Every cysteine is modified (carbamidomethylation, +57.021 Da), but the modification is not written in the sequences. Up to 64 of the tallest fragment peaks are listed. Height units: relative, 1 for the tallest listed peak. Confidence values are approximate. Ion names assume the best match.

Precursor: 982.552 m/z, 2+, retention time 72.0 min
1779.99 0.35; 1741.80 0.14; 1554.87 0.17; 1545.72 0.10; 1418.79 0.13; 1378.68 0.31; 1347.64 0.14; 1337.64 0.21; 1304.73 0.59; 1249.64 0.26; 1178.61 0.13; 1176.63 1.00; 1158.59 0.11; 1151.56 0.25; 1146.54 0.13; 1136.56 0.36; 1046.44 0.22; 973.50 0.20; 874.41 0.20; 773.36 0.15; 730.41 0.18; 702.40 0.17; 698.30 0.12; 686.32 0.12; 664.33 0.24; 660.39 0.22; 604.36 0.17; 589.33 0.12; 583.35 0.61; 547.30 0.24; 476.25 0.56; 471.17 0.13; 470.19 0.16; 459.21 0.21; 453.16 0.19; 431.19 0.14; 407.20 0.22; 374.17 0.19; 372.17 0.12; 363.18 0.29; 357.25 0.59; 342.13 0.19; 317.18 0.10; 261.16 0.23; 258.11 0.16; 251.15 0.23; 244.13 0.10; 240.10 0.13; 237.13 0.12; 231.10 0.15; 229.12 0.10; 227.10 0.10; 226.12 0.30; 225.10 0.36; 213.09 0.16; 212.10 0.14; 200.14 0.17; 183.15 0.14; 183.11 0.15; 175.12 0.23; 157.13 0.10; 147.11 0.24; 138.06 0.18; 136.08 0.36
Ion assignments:
ion	m/z
y1 +K	147.11
y2 +N	261.16
y4 +SQ	476.25
y5 +L	589.33
y6 +L	702.40
y10	1176.63
y11 +K	1304.73
y13 +HL	1554.87
y15 +PQ	1779.99
b5	547.30
b6 +L	660.39
y2-NH3	244.13
y4-NH3	459.21
a2	157.13
PFE internal	374.17
PQHLK internal	604.36
Call: ALPQHLKPFETLLSQNK [0.99]
PTMs: none
Calculated monoisotopic mass: 1963.0891 Da
Intensity explained: 33%
Cleavages seen: 10 of 16
Observed mass: 1963.089 Da
Order not shown by the fragments: A1-L2, P3-Q4, P8-T11, S14-Q15

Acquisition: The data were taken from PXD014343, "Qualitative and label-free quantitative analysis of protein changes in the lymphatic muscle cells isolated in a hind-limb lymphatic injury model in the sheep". The sample was sourced from Ovis aries. The sample: material: primary lymphatic muscle cells (cultured); medium: DMEM high glucose with 10% fetal bovine serum; pooling: cells pooled from three sheep by leg of origin. Proteolysis was carried out with trypsin. Instrument = Q Exactive.